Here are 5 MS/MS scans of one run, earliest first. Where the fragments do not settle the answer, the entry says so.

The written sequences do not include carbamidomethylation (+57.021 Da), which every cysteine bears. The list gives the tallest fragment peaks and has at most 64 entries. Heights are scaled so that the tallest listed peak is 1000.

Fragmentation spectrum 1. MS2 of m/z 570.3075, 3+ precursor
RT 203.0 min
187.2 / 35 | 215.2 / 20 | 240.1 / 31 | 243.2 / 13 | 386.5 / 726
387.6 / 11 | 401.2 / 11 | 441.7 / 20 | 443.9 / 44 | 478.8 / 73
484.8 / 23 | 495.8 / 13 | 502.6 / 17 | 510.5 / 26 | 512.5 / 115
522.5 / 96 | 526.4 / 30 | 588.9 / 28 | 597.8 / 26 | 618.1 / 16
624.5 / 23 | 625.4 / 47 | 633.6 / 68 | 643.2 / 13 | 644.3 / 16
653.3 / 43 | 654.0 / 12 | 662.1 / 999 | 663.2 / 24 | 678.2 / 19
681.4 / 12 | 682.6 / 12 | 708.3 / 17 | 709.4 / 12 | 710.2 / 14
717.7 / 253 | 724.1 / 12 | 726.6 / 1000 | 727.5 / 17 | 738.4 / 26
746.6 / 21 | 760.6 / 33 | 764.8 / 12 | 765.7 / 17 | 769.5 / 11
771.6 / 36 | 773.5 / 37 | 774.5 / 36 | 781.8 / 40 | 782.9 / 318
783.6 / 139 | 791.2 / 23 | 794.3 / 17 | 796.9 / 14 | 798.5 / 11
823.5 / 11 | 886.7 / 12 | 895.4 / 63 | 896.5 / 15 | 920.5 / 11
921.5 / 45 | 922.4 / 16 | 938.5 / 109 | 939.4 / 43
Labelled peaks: 771.6 = y7, 386.5 = y7(2+), 443.9 = y8(2+) +D, 512.5 = y9(2+) +H, 662.1 = y12(2+) +GEL, 726.6 = y13(2+) +E, 782.9 = y14(2+) +L, 522.5 = y14(3+), 938.5 = b8, 526.4 = b9(2+) +L, 746.6 = b13(2+), 717.7 = y13-H2O(2+), 939.4 = b8 iso1
Leading candidate: (carb)-TLEGELHDLRGQVAK (0.85)
Chemical formula: C72H121N23O25
Source protein: Prelamin-A/C (LMNA, P02545)
Species: Homo sapiens
Residues the ladder does not order: G4-L6, R10-V13, A14-K15

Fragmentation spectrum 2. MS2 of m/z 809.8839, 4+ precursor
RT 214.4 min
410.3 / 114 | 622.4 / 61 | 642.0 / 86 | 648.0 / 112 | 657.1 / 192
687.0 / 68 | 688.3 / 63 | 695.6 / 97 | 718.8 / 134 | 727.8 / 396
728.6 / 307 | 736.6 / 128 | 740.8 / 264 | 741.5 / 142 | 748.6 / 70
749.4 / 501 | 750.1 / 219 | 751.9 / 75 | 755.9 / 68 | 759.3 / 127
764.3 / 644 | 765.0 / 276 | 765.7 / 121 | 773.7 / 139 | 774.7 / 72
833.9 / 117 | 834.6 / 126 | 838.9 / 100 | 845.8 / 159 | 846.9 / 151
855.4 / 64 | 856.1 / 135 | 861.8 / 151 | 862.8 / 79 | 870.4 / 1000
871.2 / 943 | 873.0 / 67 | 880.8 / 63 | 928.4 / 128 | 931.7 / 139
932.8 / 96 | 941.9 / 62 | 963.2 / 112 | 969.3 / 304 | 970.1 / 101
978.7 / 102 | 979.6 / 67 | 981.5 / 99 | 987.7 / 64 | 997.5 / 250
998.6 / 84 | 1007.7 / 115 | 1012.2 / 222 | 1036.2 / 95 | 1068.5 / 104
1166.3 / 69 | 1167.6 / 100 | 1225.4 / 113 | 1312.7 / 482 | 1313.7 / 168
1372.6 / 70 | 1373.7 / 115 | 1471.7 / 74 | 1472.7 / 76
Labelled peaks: 981.5 = y8, 1068.5 = y9 +S, 1312.7 = y11 +PF, 657.1 = y11(2+), 764.3 = y13(2+) +SK, 870.4 = y15(2+) +PD, 928.4 = y16(2+) +D, 978.7 = y17(2+) +T, 1036.2 = y18(2+) +D, 931.7 = y24(3+), 969.3 = y25(3+) +L, 1166.3 = b9, 749.4 = b12(2+) +DTD, 855.4 = b14(2+) +PD, 963.2 = b16(2+) +SK
Leading candidate: (carb)-CKLEEMGFKDTDPDSKPFSLQETYEAK (0.55) / CK(carb)LEEMGFKDTDPDSKPFSLQETYEAK (0.10) / CKLEEMGFK(carb)DTDPDSKPFSLQETYEAK (0.05)
Too few site-determining ions to place the modification firmly.

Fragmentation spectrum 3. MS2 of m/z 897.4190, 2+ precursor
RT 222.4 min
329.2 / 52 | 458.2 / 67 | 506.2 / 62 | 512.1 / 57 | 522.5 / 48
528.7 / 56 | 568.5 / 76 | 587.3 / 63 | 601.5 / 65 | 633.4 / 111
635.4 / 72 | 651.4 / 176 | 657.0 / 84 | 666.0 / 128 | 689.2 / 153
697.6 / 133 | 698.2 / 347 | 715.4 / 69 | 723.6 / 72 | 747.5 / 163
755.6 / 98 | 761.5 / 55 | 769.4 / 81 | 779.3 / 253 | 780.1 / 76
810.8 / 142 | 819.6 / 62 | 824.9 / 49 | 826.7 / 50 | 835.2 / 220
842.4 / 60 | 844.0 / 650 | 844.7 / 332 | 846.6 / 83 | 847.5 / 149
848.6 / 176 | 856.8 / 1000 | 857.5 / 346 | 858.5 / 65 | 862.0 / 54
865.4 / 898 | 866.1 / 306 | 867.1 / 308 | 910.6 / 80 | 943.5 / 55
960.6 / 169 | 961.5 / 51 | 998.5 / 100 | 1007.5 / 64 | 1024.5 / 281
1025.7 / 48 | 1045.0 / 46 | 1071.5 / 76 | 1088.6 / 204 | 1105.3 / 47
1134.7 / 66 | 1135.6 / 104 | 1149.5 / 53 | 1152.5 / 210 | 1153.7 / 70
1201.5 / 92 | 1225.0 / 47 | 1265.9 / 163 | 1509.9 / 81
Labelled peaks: 522.5 = y4, 651.4 = y5 +E, 779.3 = y6 +K, 910.6 = y7 +M, 1024.5 = y8 +N, 1152.5 = y9 +Q, 1265.9 = y10 +I, 698.2 = y11(2+) +E, 1509.9 = y12 +D, 755.6 = y12(2+), 819.6 = y13(2+) +Q, 761.5 = y6-H2O, 1007.5 = y8-NH3, 1134.7 = y9-H2O, 1135.6 = y9-NH3, 512.1 = b4-NH3, 998.5 = b8-NH3, 633.4 = y10(2+) or y5-H2O, 780.1 = y6 iso1, 1025.7 = y8 iso1, 1153.7 = y9 iso1
Leading candidate: (carb)-LQDEIQNMKEEM(ox)AR (0.80)

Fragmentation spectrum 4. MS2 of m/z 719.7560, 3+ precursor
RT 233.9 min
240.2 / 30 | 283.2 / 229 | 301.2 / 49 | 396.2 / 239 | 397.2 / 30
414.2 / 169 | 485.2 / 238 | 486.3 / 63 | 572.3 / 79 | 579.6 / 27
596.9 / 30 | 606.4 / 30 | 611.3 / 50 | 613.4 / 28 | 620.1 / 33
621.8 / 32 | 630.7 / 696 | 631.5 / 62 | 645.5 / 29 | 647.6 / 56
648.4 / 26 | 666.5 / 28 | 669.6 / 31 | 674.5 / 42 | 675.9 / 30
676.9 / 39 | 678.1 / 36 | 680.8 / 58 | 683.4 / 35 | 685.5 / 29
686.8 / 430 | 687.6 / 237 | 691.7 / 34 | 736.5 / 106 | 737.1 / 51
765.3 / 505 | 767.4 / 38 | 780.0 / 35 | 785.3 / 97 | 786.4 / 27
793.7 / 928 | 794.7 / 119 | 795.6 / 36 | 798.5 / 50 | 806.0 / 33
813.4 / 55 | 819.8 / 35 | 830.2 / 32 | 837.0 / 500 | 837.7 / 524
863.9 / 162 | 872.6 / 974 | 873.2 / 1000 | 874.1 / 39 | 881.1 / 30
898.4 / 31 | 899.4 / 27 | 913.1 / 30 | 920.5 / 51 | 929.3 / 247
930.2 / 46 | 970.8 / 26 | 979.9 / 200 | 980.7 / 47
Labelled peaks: 798.5 = y7, 630.7 = y11(2+), 686.8 = y12(2+) +L, 736.5 = y13(2+) +V, 765.3 = y14(2+) +G, 837.0 = y16(2+) +SG, 872.6 = y17(2+) +A, 929.3 = y18(2+) +I, 979.9 = y19(2+) +T, 301.2 = b3 +(carb)-GVT, 414.2 = b4 +I, 485.2 = b5 +A, 785.3 = b9, 898.4 = b10 +L, 683.4 = y6-H2O, 283.2 = b3-H2O, 396.2 = b4-H2O, 611.3 = b7-H2O, 767.4 = b9-H2O, 793.7 = y15(2+) or b16(2+), 863.9 = y17-NH3(2+) or y17-H2O(2+), 397.2 = b4-H2O iso1, 486.3 = b5 iso1, 786.4 = b9 iso1
Leading candidate: (carb)-GVTIASGGVLPNIHPELLAKK (0.85)
Chemical formula: C97H165N27O28
Source protein: Core histone macro-H2A.1 (MACROH2A1, O75367)
Species: Homo sapiens
Residues the ladder does not order: G1-V2, S6-G7, P11-H14, P15-K21

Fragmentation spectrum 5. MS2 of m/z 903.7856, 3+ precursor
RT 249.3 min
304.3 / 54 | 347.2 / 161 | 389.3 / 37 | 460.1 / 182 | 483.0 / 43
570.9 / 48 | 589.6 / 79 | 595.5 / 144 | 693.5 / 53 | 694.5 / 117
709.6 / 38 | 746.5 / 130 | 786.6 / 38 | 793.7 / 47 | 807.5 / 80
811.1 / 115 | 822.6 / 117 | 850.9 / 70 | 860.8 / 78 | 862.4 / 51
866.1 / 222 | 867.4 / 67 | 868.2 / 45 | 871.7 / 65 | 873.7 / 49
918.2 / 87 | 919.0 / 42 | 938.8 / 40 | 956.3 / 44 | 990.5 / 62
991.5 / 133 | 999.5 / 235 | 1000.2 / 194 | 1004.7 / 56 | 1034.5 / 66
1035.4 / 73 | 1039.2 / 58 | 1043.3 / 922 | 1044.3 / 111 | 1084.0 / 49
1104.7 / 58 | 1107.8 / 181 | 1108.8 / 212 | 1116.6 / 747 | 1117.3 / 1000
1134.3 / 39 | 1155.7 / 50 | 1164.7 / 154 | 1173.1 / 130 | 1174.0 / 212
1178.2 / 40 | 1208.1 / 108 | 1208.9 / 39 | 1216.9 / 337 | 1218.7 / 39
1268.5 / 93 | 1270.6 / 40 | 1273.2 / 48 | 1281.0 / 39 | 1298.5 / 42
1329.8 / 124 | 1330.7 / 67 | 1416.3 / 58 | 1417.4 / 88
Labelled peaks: 304.3 = y2 +ER, 595.5 = y4 +YK, 694.5 = y5 +V, 807.5 = y6 +L, 746.5 = y12(2+), 918.2 = y15(2+) +NTQ, 1043.3 = y17(2+) +SY, 1116.6 = y18(2+) +F, 1173.1 = y19(2+) +L, 1216.9 = y20(2+) +S, 1298.5 = y21(2+) +Y, 866.1 = y21(3+), 1218.7 = b10, 1268.5 = b21(2+), 1107.8 = y18-H2O(2+), 347.2 = b3-H2O, 460.1 = b4-H2O, 999.5 = y16(2+) or b17-H2O(2+), 1208.1 = y20-NH3(2+) or y20-H2O(2+)
Leading candidate: (carb)-AYSLFSYNTQGRDNELLVYKER (0.85)
Chemical formula: C120H181N33O39
Source protein: Serum amyloid P-component (APCS, P02743)
Species: Homo sapiens
Residues the ladder does not order: S6-Y7, N8-Q10, G11-L16, Y19-K20

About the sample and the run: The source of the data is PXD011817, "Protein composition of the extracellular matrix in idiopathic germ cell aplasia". The sample derives from Homo sapiens. The study asks which changes in the testicular extracellular matrix accompany idiopathic germ cell aplasia in infertile men. Decellularized ECM from testis tissue of 10 men with idiopathic non-obstructive azoospermia, split into positive sperm retrieval versus germ cell aplasia, was profiled by label-free proteomics in technical triplicate. OCT-embedded testis decellularized; ECM solubilized in urea/thiourea/CHAPS/Zwittergent, FASP tryptic digestion, C18 StageTip desalting; nanoLC (EasyLC) on LTQ-Orbitrap, label-free MaxQuant LFQ quantification. The sample: material: testis decellularized extracellular matrix; clinical group: idiopathic non-obstructive azoospermia; extract: urea/thiourea/CHAPS/Zwittergent solubilized ECM proteins, tryptic FASP digest. The proteins had been digested by trypsin. MS instrument: LTQ Orbitrap. Fragments were measured at unit resolution, so match them within 0.5 m/z.